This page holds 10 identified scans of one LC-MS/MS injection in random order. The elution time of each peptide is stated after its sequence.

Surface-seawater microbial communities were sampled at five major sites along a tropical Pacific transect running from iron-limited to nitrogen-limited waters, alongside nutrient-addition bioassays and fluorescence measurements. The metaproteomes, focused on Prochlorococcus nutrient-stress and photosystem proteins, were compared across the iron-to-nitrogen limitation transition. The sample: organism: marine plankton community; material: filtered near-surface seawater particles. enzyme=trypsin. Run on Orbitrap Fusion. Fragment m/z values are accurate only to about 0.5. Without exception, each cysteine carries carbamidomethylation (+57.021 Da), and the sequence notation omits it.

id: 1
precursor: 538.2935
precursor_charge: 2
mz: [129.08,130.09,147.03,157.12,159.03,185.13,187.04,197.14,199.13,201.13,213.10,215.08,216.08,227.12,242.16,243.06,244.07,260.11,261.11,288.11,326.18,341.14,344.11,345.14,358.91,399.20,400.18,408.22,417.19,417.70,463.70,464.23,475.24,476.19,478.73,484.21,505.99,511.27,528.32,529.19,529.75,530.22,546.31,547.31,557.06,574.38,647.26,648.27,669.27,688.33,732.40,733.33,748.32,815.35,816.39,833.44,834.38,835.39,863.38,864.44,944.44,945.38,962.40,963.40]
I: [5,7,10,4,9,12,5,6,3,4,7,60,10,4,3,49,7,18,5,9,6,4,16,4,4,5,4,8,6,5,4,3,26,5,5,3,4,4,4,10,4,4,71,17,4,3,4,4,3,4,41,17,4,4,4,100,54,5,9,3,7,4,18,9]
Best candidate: LETWASQLK
Certainty: near certain, 99%
Marked peaks:
147.03,y1 +K
260.11,y2 +L
475.24,y4 +SQ
546.31,y5 +A
732.40,y6 +W
833.44,y7 +T
417.19,y7 2+
962.40,y8 +E
243.06,b2 +LE
344.11,b3 +T
688.33,b6 +WAS
129.08,y1-H2O
130.09,y1-NH3
242.16,y2-H2O
528.32,y5-H2O
815.35,y7-H2O
944.44,y8-H2O
326.18,b3-H2O
215.08,a2
159.03,W immonium
476.19,y4 M+1
547.31,y5 M+1
733.33,y6 M+1
834.38,y7 M+1
963.40,y8 M+1
Retention time: 41.0 min

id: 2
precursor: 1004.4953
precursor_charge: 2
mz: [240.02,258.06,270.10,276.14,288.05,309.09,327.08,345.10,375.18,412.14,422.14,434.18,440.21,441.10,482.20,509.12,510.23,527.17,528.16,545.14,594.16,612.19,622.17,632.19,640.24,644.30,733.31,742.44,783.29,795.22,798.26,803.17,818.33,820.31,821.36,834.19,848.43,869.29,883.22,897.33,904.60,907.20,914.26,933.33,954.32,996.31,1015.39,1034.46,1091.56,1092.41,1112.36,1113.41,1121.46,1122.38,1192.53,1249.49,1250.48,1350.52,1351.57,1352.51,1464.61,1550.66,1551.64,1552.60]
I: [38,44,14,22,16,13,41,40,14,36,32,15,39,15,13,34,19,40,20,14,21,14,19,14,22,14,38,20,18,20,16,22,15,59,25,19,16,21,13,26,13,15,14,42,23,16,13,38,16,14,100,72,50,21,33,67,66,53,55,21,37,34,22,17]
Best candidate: EQSISITGASTLSDNEVEK
Certainty: near certain, 99%
Marked peaks:
276.14,y2 +EK
375.18,y3 +V
733.31,y6 +DNE
820.31,y7 +S
933.33,y8 +L
1034.46,y9 +T
1121.46,y10 +S
1192.53,y11 +A
1249.49,y12 +G
1350.52,y13 +T
1550.66,y15 +SI
258.06,b2 +EQ
345.10,b3 +S
545.14,b5 +IS
240.02,b2-H2O
327.08,b3-H2O
440.21,b4-H2O
527.17,b5-H2O
640.24,b6-H2O
742.44,b7-NH3
798.26,b8-H2O
869.29,b9-H2O
821.36,y7 M+1
1122.38,y10 M+1
1250.48,y12 M+1
1351.57,y13 M+1
1551.64,y15 M+1
Retention time: 40.0 min

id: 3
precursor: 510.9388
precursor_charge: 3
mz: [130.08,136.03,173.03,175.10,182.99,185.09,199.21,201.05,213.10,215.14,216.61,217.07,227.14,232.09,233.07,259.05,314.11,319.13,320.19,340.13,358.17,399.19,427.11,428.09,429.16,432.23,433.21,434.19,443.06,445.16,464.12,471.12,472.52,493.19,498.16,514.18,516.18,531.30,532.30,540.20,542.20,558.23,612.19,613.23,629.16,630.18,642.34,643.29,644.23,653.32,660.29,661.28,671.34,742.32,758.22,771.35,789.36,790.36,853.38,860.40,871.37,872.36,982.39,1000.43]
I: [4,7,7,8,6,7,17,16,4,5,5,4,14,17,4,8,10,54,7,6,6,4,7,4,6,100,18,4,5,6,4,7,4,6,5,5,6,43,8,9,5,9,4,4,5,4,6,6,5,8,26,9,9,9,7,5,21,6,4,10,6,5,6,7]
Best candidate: LLEDSLAEEVLSGR
Certainty: near certain, 99%
Marked peaks:
175.10,y1 +R
232.09,y2 +G
319.13,y3 +S
432.23,y4 +L
216.61,y4 2+
531.30,y5 +V
660.29,y6 +E
789.36,y7 +E
860.40,y8 +A
227.14,b2 +LL
471.12,b4 +ED
558.23,b5 +S
671.34,b6 +L
742.32,b7 +A
871.37,b8 +E
1000.43,b9 +E
642.34,y6-H2O
771.35,y7-H2O
540.20,b5-H2O
853.38,b8-H2O
982.39,b9-H2O
199.21,a2
433.21,y4 M+1
532.30,y5 M+1
661.28,y6 M+1
790.36,y7 M+1
Retention time: 63.3 min

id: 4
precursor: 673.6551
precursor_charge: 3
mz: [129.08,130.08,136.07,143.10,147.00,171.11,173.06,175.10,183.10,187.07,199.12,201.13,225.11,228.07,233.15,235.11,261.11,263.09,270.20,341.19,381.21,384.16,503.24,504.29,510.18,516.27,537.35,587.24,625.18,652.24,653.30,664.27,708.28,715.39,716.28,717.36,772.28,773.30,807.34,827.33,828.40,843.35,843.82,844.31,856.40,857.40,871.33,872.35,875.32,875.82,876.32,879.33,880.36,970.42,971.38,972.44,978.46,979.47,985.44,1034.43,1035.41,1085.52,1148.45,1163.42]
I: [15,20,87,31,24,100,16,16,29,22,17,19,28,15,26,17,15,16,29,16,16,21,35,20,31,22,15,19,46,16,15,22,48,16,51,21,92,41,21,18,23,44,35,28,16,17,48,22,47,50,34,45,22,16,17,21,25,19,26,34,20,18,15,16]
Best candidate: VAVPLGTM(ox)AEYVFDESM(ox)K
Certainty: near certain, 99%
Marked peaks:
147.00,y1 +K
381.21,y3 +SM(ox)
510.18,y4 +E
625.18,y5 +D
772.28,y6 +F
871.33,y7 +V
1034.43,y8 +Y
1163.42,y9 +E
827.33,y14 2+
875.82,y15 2+ +P
171.11,b2 +VA
270.20,b3 +V
537.35,b6 +PLG
856.40,b9 +TM(ox)A
985.44,b10 +E
1148.45,b11 +Y
129.08,y1-H2O
130.08,y1-NH3
143.10,a2
136.07,Y immonium
773.30,y6 M+1
872.35,y7 M+1
1035.41,y8 M+1
Retention time: 55.6 min

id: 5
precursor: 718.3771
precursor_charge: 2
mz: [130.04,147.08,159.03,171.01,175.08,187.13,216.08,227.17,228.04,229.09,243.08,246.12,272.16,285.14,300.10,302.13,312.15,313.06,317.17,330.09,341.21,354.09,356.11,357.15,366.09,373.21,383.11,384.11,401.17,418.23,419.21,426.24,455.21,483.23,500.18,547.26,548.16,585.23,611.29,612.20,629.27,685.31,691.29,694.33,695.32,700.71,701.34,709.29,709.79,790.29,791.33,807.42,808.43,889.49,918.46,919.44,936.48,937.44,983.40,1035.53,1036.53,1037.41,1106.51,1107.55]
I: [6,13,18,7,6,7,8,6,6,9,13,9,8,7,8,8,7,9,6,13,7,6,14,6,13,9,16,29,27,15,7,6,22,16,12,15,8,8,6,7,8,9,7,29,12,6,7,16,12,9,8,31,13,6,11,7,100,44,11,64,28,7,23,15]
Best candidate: TGGNAVELFETAVK
Certainty: near certain, 99%
Marked peaks:
147.08,y1 +K
246.12,y2 +V
317.17,y3 +A
418.23,y4 +T
547.26,y5 +E
694.33,y6 +F
807.42,y7 +L
936.48,y8 +E
1035.53,y9 +V
1106.51,y10 +A
159.03,b2 +TG
216.08,b3 +G
330.09,b4 +N
401.17,b5 +A
500.18,b6 +V
629.27,b7 +E
889.49,b9 +LF
130.04,y1-NH3
229.09,y2-NH3
300.10,y3-NH3
918.46,y8-H2O
312.15,b4-H2O
313.06,b4-NH3
383.11,b5-H2O
384.11,b5-NH3
483.23,b6-NH3
611.29,b7-H2O
612.20,b7-NH3
302.13,a4
373.21,a5
709.29,precursor-H2O 2+
695.32,y6 M+1
808.43,y7 M+1
937.44,y8 M+1
1036.53,y9 M+1
1107.55,y10 M+1
Retention time: 57.1 min

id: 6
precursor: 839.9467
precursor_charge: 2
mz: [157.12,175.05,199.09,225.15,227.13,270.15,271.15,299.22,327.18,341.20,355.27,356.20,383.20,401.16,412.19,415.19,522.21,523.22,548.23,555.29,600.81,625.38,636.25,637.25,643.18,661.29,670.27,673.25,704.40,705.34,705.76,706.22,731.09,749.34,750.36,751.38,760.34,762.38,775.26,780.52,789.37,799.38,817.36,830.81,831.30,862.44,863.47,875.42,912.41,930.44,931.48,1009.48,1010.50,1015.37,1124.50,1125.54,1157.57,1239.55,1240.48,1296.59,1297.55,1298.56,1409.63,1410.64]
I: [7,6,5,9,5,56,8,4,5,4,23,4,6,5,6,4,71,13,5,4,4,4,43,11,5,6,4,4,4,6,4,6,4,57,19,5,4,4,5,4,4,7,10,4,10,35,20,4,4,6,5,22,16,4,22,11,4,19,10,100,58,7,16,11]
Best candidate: VGLIGDDFILNPSYR
Certainty: near certain, 99%
Marked peaks:
175.05,y1 +R
522.21,y4 +PSY
636.25,y5 +N
749.34,y6 +L
862.44,y7 +I
1009.48,y8 +F
1124.50,y9 +D
1239.55,y10 +D
1296.59,y11 +G
1409.63,y12 +I
705.34,y12 2+
270.15,b3 +VGL
383.20,b4 +I
555.29,b6 +GD
670.27,b7 +D
817.36,b8 +F
930.44,b9 +I
1157.57,b11 +LN
799.38,b8-H2O
912.41,b9-H2O
355.27,a4
412.19,a5
789.37,a8
523.22,y4 M+1
637.25,y5 M+1
750.36,y6 M+1
863.47,y7 M+1
1010.50,y8 M+1
1125.54,y9 M+1
1240.48,y10 M+1
1297.55,y11 M+1
1410.64,y12 M+1
Retention time: 66.2 min

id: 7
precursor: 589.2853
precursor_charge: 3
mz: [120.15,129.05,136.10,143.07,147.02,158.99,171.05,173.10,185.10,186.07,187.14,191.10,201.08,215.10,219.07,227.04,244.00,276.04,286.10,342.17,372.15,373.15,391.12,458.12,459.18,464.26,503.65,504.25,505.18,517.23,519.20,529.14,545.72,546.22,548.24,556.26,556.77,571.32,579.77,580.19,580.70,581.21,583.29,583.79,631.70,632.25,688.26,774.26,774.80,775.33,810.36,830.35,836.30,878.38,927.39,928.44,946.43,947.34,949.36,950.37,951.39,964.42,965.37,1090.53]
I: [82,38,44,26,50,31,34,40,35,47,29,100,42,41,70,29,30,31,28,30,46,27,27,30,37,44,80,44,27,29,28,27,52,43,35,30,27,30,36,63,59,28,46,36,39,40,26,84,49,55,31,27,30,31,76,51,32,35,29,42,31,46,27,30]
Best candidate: FAGDLGDYPENSKPQK
Certainty: near certain, 99%
Marked peaks:
147.02,y1 +K
372.15,y3 +PQ
830.35,y7
927.39,y8 +P
464.26,y8 2+
1090.53,y9 +Y
545.72,y9 2+
632.25,y11 2+ +GD
688.26,y12 2+ +L
774.26,y14 2+ +GD
219.07,b2 +FA
276.04,b3 +G
391.12,b4 +D
504.25,b5 +L
129.05,y1-H2O
201.08,b2-H2O
191.10,a2
810.36,b15 2+ or y15 2+
583.29,precursor-H2O 3+
120.15,F immonium
136.10,Y immonium
928.44,y8 M+1
Retention time: 28.7 min

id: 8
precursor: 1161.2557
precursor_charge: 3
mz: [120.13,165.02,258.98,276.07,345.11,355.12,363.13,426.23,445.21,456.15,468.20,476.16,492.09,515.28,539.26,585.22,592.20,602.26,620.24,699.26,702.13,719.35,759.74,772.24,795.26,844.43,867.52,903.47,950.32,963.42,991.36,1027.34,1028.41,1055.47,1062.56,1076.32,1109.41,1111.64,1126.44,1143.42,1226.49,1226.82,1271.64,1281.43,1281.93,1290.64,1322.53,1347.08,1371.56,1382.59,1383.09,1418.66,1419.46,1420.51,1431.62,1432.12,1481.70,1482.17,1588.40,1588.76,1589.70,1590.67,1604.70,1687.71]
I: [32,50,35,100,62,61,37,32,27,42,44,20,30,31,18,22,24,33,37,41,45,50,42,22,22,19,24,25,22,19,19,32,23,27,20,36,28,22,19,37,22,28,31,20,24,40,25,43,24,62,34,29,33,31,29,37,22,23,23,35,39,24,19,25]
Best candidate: FQSSAVVALQEASEAYLVGLFEDTNLCAIHAK
Certainty: near certain, 99%
Marked peaks:
355.12,y3 +HAK
468.20,y4 +I
539.26,y5 +A
699.26,y6 +C
1027.34,y9 +TNL
1271.64,y11 +ED
1418.66,y12 +F
1588.76,y14 +GL
1687.71,y15 +V
844.43,y15 2+
1126.44,y20 2+
1226.49,y22 2+ +EA
1347.08,y24 2+ +LQ
1382.59,y25 2+ +A
1432.12,y26 2+ +V
1481.70,y27 2+ +V
276.07,b2 +FQ
363.13,b3 +S
620.24,b6 +SAV
719.35,b7 +V
903.47,b9 +AL
345.11,b3-H2O
602.26,b6-H2O
772.24,b8-H2O
1383.09,b26-H2O 2+
592.20,a6
120.13,F immonium
1028.41,y9 M+1
1589.70,y14 M+1
Retention time: 92.4 min

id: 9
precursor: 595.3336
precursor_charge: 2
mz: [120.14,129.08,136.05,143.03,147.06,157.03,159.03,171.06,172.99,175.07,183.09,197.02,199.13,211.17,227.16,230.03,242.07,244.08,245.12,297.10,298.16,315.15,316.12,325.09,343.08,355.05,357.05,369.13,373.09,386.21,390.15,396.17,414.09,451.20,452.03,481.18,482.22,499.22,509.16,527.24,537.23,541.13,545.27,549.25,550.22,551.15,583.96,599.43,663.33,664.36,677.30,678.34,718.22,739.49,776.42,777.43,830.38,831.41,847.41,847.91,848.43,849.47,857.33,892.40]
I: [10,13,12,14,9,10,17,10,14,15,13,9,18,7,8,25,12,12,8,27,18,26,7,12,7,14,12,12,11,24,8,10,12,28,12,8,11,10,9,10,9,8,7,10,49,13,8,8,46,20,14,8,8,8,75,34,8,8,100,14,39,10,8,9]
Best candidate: GDGLALLVFER
Certainty: near certain, 99%
Marked peaks:
175.07,y1 +R
451.20,y3 +FE
550.22,y4 +V
663.33,y5 +L
776.42,y6 +L
847.41,y7 +A
172.99,b2 +GD
230.03,b3 +G
343.08,b4 +L
414.09,b5 +A
527.24,b6 +L
739.49,b8 +LV
157.03,y1-H2O
830.38,y7-NH3
325.09,b4-H2O
396.17,b5-H2O
315.15,a4
509.16,b6-H2O or y9 2+
120.14,F immonium
551.15,y4 M+1
664.36,y5 M+1
777.43,y6 M+1
Retention time: 65.6 min

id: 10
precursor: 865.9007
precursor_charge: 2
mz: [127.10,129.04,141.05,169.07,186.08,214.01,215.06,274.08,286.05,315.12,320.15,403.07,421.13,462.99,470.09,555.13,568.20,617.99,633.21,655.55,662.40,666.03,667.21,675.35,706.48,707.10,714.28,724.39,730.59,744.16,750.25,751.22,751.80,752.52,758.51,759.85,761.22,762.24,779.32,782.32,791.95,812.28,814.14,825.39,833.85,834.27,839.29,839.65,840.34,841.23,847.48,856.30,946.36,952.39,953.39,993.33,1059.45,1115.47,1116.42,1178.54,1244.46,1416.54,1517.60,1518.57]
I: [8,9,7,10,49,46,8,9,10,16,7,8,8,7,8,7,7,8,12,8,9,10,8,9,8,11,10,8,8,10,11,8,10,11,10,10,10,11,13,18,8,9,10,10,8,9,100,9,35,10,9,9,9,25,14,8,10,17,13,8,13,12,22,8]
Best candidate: NVTGDEYIGSQQYEK
Certainty: near certain, 99%
Marked peaks:
782.32,y6
839.29,y7 +G
952.39,y8 +I
1115.47,y9 +Y
1244.46,y10 +E
1416.54,y12 +GD
1517.60,y13 +T
214.01,b2 +NV
315.12,b3 +T
779.32,b7
129.04,y1-H2O
421.13,y3-H2O
470.09,b5-NH3
761.22,b7-H2O
762.24,b7-NH3
186.08,a2
953.39,y8 M+1
1116.42,y9 M+1
1518.57,y13 M+1
Retention time: 29.9 min